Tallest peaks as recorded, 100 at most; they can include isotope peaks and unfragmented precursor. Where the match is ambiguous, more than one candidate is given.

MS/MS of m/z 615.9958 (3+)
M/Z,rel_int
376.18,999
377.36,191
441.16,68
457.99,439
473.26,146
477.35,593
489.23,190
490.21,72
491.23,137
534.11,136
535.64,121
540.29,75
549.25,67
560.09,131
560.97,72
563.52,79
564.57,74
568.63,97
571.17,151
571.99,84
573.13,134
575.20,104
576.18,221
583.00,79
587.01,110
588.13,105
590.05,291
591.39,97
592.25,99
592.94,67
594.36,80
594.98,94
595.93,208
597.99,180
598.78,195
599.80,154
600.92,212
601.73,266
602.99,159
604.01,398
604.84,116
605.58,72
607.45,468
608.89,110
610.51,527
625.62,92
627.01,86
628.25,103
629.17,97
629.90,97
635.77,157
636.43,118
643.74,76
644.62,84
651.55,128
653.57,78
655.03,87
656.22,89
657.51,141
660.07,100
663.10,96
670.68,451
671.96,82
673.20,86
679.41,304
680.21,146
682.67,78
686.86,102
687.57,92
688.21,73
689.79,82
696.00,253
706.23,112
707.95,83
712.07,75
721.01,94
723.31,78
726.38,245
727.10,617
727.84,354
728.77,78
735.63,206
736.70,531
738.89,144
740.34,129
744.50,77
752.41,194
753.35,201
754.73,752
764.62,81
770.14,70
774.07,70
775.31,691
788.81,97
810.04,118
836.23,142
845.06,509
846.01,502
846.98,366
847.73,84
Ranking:
#1 (+229.16)-YLPEDFM(+15.99)ESLK(+229.16) (98%)
Modifications: a TMT 6/10/11-plex tag on the N-terminus, oxidation on M7 and a TMT 6/10/11-plex tag on K11; Calculated monoisotopic mass: 1844.9636 Da; Precursor error: +1.1 ppm; Bonds covered: 6 of 10; Precursor neutral mass: 1844.966 Da; Residues whose order the peaks leave open: P3-M7
Identified fragments: 376.18 (y1), 377.36 (y1 isotope), 489.23 (y2), 490.21 (y2 isotope), 571.17 (b7 2+), 576.18 (y3), 635.77 (b8 2+), 670.68 (y9 2+), 679.41 (b9 2+), 688.21 (y4-NH3), 727.84 (y10 2+)

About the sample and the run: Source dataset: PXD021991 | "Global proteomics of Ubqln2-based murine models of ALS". The study covers Homo sapiens and Mus musculus. The sample: material: hippocampus; tmt channels: Ubqln2 knockout and wild type littermates mixed; method: TMT10-plex SPS-MS3, Orbitrap Fusion; fraction: 10. Cleavage enzyme: trypsin. MS/MS fragmentation: CID. Fragment m/z values are accurate only to about 0.5.